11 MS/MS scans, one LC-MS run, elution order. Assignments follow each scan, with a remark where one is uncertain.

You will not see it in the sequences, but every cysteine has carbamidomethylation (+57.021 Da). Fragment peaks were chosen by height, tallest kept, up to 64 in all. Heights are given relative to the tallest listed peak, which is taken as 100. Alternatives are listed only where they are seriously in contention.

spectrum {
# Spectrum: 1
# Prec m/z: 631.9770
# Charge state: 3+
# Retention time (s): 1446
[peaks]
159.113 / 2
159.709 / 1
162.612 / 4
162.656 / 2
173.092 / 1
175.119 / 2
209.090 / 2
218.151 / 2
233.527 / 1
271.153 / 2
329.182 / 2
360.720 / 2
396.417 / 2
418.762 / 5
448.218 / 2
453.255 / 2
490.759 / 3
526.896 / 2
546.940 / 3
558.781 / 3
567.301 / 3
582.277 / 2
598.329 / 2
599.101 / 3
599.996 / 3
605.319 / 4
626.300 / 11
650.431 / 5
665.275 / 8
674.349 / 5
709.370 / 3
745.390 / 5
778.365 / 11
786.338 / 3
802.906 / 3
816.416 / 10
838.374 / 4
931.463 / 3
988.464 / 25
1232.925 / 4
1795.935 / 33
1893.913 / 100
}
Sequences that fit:
* NRS[Phospho]INLKGDAAAGQAEAK (99%)
Matched intensity: 66% | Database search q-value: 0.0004 | Measured neutral mass: 1892.909 Da | Order not shown by the fragments: N1-R2, S3-N5, A12-E16, A17-K18
Interpreted peaks: 218.151 y2 | 271.153 b2 | 329.182 y3-H2O | 453.255 b4-H3PO4 | 490.759 b9-H3PO4++ | 558.781 y12++ | 567.301 b5-H3PO4 | 626.300 parent-NH3+++ | 665.275 b5 | 674.349 y7 | 745.390 y8 | 778.365 b6 | 816.416 y9 | 931.463 y10 | 988.464 y11 | 1893.913 parent

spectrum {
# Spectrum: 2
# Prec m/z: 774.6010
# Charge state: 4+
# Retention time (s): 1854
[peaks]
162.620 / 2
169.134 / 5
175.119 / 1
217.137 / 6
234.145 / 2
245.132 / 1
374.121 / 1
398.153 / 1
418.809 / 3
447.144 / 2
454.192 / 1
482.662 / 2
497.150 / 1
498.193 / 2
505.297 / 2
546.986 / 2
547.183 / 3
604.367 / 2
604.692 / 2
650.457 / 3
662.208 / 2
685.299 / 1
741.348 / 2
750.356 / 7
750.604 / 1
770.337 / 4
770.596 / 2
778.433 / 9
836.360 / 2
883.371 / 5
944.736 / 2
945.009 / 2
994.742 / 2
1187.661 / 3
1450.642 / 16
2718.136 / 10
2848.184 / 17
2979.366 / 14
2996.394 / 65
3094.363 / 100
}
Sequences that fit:
* DS[Phospho]RHDSDAEDDDDVKKPALQSSVVATSK (50%)
* DSRHDS[Phospho]DAEDDDDVKKPALQSSVVATSK (35%)
The site of the modification is ambiguous.
Measured neutral mass: 3094.375 Da
Interpreted peaks for the first candidate: 234.145 y2 | 398.153 b7-H3PO4++ | 447.144 b7++ | 482.662 b8++ | 498.193 b9-H3PO4++ | 505.297 y5 | 547.183 b9++ | 604.367 y6 | 604.692 b10++ | 662.208 b11++ | 770.337 parent-NH3++++ | 778.433 y8 | 1187.661 y12

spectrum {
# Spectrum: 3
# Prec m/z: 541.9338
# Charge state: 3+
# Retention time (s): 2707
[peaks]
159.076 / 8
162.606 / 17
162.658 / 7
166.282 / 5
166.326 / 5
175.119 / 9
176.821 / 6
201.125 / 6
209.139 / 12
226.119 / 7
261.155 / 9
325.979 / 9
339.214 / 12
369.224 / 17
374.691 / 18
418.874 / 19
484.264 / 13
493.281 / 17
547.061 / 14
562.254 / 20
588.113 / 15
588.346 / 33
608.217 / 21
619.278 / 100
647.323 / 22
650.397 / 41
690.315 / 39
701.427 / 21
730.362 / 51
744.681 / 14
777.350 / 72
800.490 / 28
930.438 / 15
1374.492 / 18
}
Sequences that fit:
* RLS[Phospho]PLTVSAGGNESR (99%)
Matched intensity: 54% | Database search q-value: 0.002 | Measured neutral mass: 1622.780 Da | Order not shown by the fragments: R1-L5, G11-S14
Interpreted peaks: 159.076 internal-SA | 175.119 y1 | 339.214 b3-H3PO4 | 374.691 b6++ | 562.254 y5 | 619.278 y6 | 647.323 b5 | 650.397 b6-H3PO4 | 690.315 y7 | 730.362 b6-H2O | 777.350 y8

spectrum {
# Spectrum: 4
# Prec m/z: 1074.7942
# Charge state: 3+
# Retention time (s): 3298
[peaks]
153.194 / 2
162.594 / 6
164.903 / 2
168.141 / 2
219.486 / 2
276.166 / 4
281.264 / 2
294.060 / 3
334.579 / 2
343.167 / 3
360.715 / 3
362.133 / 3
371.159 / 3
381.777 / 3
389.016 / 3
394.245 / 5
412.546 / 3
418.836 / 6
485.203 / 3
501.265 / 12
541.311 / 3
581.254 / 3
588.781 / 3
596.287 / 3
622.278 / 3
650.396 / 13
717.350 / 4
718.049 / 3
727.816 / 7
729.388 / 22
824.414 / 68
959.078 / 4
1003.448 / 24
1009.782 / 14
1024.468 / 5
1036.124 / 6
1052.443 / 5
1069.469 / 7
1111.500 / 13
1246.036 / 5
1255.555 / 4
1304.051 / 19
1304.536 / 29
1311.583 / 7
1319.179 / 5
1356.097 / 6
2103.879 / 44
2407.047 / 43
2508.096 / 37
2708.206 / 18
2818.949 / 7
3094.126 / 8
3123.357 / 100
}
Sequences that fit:
* VDNSSLTGESEPQTRS[Phospho]PDCTHDNPLETR (80%)
* VDNSSLTGESEPQT[Phospho]RSPDCTHDNPLETR (10%)
The site of the modification is ambiguous.
Measured neutral mass: 3221.361 Da
Interpreted peaks for the first candidate: 276.166 y2 | 485.203 b5-H2O | 501.265 y4-NH3 | 717.350 b7 | 727.816 y12++ | 729.388 y6 | 1003.448 y17-H3PO4++ | 1052.443 y17++ | 1111.500 y19-H3PO4++ | 1304.051 y22++ | 1304.536 b23++ | 1311.583 y23-H3PO4++ | 2103.879 y17 | 3123.357 y27

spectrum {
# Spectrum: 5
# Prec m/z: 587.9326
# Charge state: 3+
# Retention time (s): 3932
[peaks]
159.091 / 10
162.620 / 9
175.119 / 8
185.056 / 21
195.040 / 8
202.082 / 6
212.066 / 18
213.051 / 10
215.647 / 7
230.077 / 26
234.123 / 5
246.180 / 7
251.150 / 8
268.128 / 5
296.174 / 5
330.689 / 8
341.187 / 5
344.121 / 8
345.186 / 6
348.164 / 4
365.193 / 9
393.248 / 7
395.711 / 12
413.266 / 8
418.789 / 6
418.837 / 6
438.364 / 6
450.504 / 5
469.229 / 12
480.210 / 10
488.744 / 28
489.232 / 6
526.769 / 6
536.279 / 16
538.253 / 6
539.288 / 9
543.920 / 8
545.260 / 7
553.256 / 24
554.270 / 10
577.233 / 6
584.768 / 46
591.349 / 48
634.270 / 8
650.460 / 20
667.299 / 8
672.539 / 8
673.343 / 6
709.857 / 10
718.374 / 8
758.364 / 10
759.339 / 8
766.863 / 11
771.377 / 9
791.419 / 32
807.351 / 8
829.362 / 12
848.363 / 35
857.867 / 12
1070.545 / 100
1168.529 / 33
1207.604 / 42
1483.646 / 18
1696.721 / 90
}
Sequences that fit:
* DNNLHPPSES[Phospho]PTFVK (95%)
Matched intensity: 40% | Measured neutral mass: 1760.776 Da | Order not shown by the fragments: D1-N2, L4-H5, P6-S10, P11-T12, V14-K15
Interpreted peaks: 202.082 a2 | 212.066 b2-H2O | 213.051 b2-NH3 | 230.077 b2 | 246.180 y2 | 296.174 y5++ | 330.689 y6-H3PO4++ | 344.121 b3 | 365.193 internal-NLH | 393.248 y3 | 577.233 b5-NH3 | 584.768 y10++ | 591.349 y5 | 766.863 y13++ | 1070.545 y10-H3PO4 | 1168.529 y10 | 1207.604 y11-H3PO4

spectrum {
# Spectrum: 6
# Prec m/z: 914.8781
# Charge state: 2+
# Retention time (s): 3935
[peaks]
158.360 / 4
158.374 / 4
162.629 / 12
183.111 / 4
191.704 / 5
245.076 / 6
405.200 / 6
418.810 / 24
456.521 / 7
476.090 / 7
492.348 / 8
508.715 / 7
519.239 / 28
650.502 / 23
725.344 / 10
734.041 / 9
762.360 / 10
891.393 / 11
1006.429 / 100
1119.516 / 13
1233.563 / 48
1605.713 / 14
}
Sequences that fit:
* ADS[Phospho]LENIDESGVNEEK (90%)
Matched intensity: 64% | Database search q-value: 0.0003 | Measured neutral mass: 1827.742 Da | Order not shown by the fragments: A1-E5, S10-V12, E14-K16
Interpreted peaks: 245.076 internal-DE | 405.200 y3 | 519.239 y4 | 725.344 b7-H3PO4 | 762.360 y7 | 891.393 y8 | 1006.429 y9 | 1119.516 y10 | 1233.563 y11

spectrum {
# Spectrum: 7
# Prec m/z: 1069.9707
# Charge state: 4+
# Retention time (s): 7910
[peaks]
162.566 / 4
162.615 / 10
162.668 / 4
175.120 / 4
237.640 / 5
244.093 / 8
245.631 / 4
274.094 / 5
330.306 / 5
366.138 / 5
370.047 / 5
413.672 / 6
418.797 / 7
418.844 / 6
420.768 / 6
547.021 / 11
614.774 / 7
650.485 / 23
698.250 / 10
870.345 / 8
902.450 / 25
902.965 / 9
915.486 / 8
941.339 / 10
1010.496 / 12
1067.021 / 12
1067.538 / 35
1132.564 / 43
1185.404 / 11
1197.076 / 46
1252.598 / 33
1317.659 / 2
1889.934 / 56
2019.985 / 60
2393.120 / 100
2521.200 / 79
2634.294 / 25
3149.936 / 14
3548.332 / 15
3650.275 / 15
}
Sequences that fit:
* SRS[Phospho]TADGADEDSQDQLQEMLESGALDEEQKTDNTTLLR (40%)
* SRST[Phospho]ADGADEDSQDQLQEMLESGALDEEQKTDNTTLLR (25%)
* S[Phospho]RSTADGADEDSQDQLQEMLESGALDEEQKTDNTTLLR (20%)
The site of the modification is ambiguous.
Measured neutral mass: 4275.854 Da
Interpreted peaks for the first candidate: 175.120 y1 | 244.093 internal-QD | 698.250 b6 | 902.450 y16++ | 915.486 y8-H2O | 941.339 b9 | 1010.496 y18++ | 1067.021 y19++ | 1132.564 y20++ | 1185.404 b11 | 1197.076 y21++ | 1252.598 y22-NH3++ | 1317.659 y23++ | 2019.985 y18 | 2393.120 y21 | 2521.200 y22 | 2634.294 y23

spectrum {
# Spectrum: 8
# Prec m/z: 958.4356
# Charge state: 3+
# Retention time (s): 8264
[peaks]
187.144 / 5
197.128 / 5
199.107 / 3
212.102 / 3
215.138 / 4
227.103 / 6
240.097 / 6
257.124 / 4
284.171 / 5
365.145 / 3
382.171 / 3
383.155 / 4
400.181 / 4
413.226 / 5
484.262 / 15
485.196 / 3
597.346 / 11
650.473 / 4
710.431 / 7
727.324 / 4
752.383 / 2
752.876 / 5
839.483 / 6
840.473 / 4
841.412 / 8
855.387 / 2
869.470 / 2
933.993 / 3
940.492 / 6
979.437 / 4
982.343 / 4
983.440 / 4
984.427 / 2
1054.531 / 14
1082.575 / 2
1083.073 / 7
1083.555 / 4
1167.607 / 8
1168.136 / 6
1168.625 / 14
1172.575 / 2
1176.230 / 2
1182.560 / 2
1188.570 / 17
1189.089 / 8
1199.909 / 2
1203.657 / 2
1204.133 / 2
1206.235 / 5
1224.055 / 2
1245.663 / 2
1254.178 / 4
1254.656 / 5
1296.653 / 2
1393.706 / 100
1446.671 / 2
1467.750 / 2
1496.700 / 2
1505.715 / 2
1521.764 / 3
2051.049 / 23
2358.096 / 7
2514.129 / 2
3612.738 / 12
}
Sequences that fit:
* QTST[Phospho]PNASDLEQQPEINVEEWLHK (50%)
* QTS[Phospho]TPNASDLEQQPEINVEEWLHK (20%)
* QT[Phospho]STPNASDLEQQPEINVEEWLHK (20%)
The site of the modification is ambiguous.
Measured neutral mass: 2872.285 Da
Interpreted peaks for the first candidate: 199.107 internal-PE-CO | 212.102 b2-H2O | 227.103 internal-PE | 257.124 internal-QQ | 284.171 y2 | 400.181 b4-H3PO4 | 485.196 internal-PNASD | 752.383 y12-H2O++ | 752.876 y12-NH3++ | 841.412 y6 | 940.492 y7 | 982.343 b9 | 1054.531 y8 | 1167.607 y9 | 1188.570 y20++ | 1296.653 y10 | 1393.706 y11 | 1521.764 y12 | 2358.096 y20-H2O

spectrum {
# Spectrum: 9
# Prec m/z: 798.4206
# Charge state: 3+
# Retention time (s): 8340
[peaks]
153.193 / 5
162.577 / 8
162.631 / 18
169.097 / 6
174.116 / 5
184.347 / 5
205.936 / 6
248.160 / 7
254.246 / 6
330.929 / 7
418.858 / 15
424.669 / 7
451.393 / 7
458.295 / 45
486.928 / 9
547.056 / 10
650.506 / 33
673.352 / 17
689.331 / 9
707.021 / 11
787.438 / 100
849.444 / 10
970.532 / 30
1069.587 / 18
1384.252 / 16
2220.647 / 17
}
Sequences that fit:
* KAEASSVPSLVSALS[Phospho]VPTMPLTK (80%)
* KAEASSVPSLVS[Phospho]ALSVPTMPLTK (10%)
The site of the modification is ambiguous.
Measured neutral mass: 2392.240 Da
Interpreted peaks for the first candidate: 248.160 y2 | 458.295 y4 | 673.352 b7 | 787.438 y7 | 1069.587 b11

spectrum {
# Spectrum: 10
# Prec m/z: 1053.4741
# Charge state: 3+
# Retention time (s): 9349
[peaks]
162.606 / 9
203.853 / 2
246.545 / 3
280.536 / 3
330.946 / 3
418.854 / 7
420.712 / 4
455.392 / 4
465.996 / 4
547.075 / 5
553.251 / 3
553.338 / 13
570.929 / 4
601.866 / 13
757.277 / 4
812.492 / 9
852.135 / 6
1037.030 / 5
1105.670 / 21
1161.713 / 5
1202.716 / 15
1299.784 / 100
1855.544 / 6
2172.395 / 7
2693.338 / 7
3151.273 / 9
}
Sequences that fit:
* S[Phospho]CARSEISLDGFS[Phospho]ECPPPPVPVVLTGAR (15%)
* S[Phospho]CARS[Phospho]EISLDGFSECPPPPVPVVLTGAR (10%)
* S[Phospho]CARSEIS[Phospho]LDGFSECPPPPVPVVLTGAR (10%)
* SCARS[Phospho]EISLDGFS[Phospho]ECPPPPVPVVLTGAR (10%)
The site of the modification is ambiguous.
Measured neutral mass: 3157.400 Da
Interpreted peaks for the first candidate: 553.338 y11++ | 601.866 y12++ | 812.492 y8 | 1105.670 y11 | 1202.716 y12 | 1299.784 y13

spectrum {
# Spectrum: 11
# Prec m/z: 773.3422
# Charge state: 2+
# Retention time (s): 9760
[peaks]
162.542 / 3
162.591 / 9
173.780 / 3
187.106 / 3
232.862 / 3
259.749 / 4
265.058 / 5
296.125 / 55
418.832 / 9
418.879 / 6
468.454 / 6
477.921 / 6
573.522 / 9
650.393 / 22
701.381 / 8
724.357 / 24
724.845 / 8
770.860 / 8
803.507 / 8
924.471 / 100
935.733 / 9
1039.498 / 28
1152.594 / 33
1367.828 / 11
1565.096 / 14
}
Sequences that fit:
* S[Phospho]PEIDPFWYVGR (90%)
Matched intensity: 62% | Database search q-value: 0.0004 | Measured neutral mass: 1544.670 Da | Order not shown by the fragments: S1-P2, P6-R12
Interpreted peaks: 265.058 b2 | 296.125 b3-H3PO4 | 724.357 parent-H3PO4++ | 924.471 y7 | 1039.498 y8 | 1152.594 y9

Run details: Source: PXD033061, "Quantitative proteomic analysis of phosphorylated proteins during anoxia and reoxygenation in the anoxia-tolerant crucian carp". Biological source: Carassius carassius. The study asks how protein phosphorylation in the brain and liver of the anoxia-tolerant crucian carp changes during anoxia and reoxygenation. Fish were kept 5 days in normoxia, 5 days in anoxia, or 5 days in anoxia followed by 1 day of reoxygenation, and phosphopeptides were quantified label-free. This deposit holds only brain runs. Brain tissue lysed, acetone-precipitated, reduced, alkylated and trypsin-digested; phosphopeptides enriched on TiO2; nano-LC C18 50 cm, 180 min gradient; Q Exactive data-dependent top-10 HCD, label-free quantitation. The sample: material: brain; extract: phosphopeptides (TiO2 enrichment). Proteolysis: trypsin. MS used: Q Exactive.